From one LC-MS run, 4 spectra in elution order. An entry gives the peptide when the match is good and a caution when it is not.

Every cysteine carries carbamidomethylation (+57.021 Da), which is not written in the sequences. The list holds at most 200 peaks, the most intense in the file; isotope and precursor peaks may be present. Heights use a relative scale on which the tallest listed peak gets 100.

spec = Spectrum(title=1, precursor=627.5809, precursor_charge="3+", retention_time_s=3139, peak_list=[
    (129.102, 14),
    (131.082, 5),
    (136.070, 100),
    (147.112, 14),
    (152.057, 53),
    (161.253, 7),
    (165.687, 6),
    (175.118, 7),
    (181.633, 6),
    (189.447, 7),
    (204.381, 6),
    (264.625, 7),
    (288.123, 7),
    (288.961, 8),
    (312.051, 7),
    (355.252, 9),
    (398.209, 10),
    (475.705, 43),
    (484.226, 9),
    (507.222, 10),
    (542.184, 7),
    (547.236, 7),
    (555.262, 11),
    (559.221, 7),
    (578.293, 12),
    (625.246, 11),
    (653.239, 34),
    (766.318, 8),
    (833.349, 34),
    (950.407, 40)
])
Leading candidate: GRS[Phospho]SNAYDPSQMCAEK
Probability correct: 0.45
Could also be: GRSS[Phospho]NAYDPSQMCAEK [0.45]
The site of the modification is ambiguous.
Measured neutral mass: 1879.721 Da
Peak identities for the first candidate:
y8^2 475.705
y8 950.407
b6 653.239
b8-H3PO4 833.349
y1-H2O 129.102
y1 147.112
b6-H3PO4 555.262
a6 625.246
y4 507.222
b5-H3PO4 484.226
y6 766.318

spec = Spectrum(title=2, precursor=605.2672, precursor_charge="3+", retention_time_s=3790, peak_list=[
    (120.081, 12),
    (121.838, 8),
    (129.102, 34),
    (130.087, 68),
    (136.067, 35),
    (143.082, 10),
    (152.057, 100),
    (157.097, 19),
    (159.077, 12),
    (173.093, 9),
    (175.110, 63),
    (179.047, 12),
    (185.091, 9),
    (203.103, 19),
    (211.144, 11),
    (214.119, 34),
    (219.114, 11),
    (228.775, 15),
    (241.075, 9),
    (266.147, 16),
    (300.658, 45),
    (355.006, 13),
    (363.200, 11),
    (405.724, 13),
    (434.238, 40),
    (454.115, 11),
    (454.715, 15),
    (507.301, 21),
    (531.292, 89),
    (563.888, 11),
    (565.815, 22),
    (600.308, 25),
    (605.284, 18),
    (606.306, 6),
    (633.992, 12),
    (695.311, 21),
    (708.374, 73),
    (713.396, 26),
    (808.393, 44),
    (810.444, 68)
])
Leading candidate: TTS[Phospho]QAHSLPLS[Phospho]PASTR
Probability correct: 0.50
Could also be: TTSQAHS[Phospho]LPLS[Phospho]PASTR [0.35]; T[Phospho]TSQAHSLPLS[Phospho]PASTR [0.10]; TT[Phospho]SQAHSLPLS[Phospho]PASTR [0.05]
The site of the modification is ambiguous.
Measured neutral mass: 1812.780 Da
Peak identities for the first candidate:
y5 531.292
y8-H3PO4 810.444
a2 175.110
y6-H3PO4^2 300.658
b8-H3PO4 808.393
y4 434.238
y7-H3PO4 713.396
y6-H3PO4 600.308
b7-H3PO4 695.311
b2 203.103
y5^2 266.147
y8^2 454.715
y8-H3PO4^2 405.724
internal AS 159.077
y3 363.200
internal LP 211.144
b2-H2O 185.091

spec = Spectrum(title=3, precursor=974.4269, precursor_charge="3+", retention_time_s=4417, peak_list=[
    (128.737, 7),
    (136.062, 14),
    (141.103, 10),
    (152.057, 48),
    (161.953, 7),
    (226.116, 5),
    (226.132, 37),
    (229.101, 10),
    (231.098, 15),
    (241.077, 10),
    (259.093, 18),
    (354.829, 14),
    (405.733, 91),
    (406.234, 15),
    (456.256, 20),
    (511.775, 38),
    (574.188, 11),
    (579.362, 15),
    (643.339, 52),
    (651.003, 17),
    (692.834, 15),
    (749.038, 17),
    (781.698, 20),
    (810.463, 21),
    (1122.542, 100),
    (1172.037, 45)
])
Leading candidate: APSPQPGPGPICPDS[Phospho]PPS[Phospho]PDPTRPPSR
Probability correct: 0.55
Could also be: -
Measured neutral mass: 2920.259 Da
Peak identities:
y7^2 405.733
y12-H3PO4^2 643.339
y22-H3PO4^2 1172.037
y9^2 511.775
y7 810.463
y4 456.256
y7^2 13C 406.234
internal PDS[Phospho]PP 574.188
a2 141.103

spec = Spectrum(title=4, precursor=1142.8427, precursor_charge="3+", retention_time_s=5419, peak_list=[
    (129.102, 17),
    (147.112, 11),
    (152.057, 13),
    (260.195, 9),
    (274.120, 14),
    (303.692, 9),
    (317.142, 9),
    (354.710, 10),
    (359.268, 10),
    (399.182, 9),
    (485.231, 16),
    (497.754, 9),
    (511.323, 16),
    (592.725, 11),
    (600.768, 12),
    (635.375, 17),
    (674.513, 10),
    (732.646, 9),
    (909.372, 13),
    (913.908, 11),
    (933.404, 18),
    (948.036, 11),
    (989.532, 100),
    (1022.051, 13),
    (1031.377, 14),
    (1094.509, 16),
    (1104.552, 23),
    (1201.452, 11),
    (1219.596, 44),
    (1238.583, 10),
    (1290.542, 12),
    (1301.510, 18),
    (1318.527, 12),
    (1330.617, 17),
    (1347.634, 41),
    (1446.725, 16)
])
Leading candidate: RCS[Phospho]VTSMESTVSSGTQTTVQDDPEQFEVIK
Probability correct: 0.75
Could also be: RCSVTS[Phospho]MESTVSSGTQTTVQDDPEQFEVIK [0.10]; RCSVT[Phospho]SMESTVSSGTQTTVQDDPEQFEVIK [0.05]
The site of the modification is ambiguous.
Measured neutral mass: 3425.506 Da
Peak identities for the first candidate:
y8 989.532
y10 1219.596
y11 1347.634
y9 1104.552
b8-H3PO4 933.404
b11-NH3 1301.510
y11-NH3 1330.617
y1-H2O 129.102
y5 635.375
b4-H3PO4 485.231
y12 1446.725
b8 1031.377
b11 1318.527
y1 147.112
b10-H2O 1201.452
y3 359.268
b2 317.142
y2 260.195

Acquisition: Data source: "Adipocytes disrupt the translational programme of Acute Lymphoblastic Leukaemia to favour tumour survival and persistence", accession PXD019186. The sample analysed here came from Homo sapiens. The study asks how bone marrow adipocytes change the signalling of acute lymphoblastic leukaemia cells. Nalm-6 cells were co-cultured with 3T3-L1 adipocytes or pre-adipocytes for 24 or 72 h, then profiled by label-free phosphoproteomics. There were two biological replicates per condition, each injected twice. Experimental condition: strain: Nalm-6; material: leukaemia cells isolated from co-culture; health: acute lymphoblastic leukaemia; medium: RPMI 1640 with 10% FBS; extract: phosphopeptides (TiO2 enrichment). Digestion was done with trypsin. Mass spectrometer used: Q Exactive.